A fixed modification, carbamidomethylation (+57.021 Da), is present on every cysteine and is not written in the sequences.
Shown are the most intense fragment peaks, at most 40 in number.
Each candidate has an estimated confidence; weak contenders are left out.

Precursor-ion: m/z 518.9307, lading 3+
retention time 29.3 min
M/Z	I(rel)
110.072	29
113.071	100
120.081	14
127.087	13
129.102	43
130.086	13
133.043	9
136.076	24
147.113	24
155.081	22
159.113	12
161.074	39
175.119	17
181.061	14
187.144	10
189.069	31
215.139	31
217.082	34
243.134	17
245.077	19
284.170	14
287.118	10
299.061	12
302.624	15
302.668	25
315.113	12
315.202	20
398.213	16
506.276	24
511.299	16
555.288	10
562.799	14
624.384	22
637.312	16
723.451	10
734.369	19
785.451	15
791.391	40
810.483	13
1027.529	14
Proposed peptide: GMLEPGCSVLLNHK
ID confidence: very strong, 99%
PTMs: only the fixed ones; Precursor error: +0.5 ppm; Matched intensity: 37%; Protein's organism: Echinococcus multilocularis; Order taken from the database: G1-M2, L3-E4, G6-C7
Assignments: {"147.11": "y(1)", "284.17": "y(2)", "398.21": "y(3)", "511.30": "y(4)", "624.38": "y(5)", "723.45": "y(6)", "810.48": "y(7)", "1027.53": "y(9)", "562.80": "y(10)++", "189.07": "b(2)", "129.10": "y(1)-H2O", "130.09": "y(1)-NH3", "161.07": "a(2)", "315.11": "internal PGC", "110.07": "H immonium", "133.04": "C(cam) immonium"}

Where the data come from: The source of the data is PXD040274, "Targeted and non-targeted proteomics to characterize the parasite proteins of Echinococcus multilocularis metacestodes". The sample was prepared from Echinococcus multilocularis. Recorded for this sample: material: metacestode vesicle tissue; method: nanoLC C18, Q Exactive, data-dependent label-free. Digestion: trypsin. Fragmentation used: HCD.